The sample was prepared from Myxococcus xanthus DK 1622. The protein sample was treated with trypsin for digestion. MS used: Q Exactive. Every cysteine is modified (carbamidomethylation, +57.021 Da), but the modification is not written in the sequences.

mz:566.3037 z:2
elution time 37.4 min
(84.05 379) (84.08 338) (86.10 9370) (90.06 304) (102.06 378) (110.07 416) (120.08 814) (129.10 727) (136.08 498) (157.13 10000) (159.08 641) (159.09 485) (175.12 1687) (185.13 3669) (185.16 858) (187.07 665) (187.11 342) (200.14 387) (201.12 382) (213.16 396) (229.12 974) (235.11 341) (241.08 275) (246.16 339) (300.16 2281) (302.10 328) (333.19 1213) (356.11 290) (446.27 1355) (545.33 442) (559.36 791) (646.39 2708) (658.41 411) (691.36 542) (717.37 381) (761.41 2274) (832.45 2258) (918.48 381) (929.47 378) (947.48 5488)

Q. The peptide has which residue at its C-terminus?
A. R, that is, arginine.

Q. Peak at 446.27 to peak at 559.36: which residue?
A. Here the gap is 113.09, a match for leucine or isoleucine (L/I) with its residue mass of 113.08.

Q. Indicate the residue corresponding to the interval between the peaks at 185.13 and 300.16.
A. A residue mass of 115.03, that of aspartate (D), matches the observed gap of 115.03.

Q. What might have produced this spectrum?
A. ALDADSLLSAR - confident, 99%

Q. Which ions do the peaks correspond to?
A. 86.10 = immonium L/I | 157.13 = a2+ | 159.08 = internal SA | 175.12 = y1+ | 185.13 = b2+ | 187.07 = internal DA | 201.12 = internal SL | 229.12 = internal LD | 246.16 = y2+ | 300.16 = b3+ | 302.10 = internal DAD | 333.19 = y3+ | 446.27 = y4+ | 559.36 = y5+ | 646.39 = y6+ | 761.41 = y7+ | 832.45 = y8+ | 929.47 = y9-H2O+ | 947.48 = y9+

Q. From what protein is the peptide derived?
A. Aminopeptidase (MXAN_7158, Q1CWF2), residues 396 to 406.

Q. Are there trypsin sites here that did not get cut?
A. Missed cleavages: none.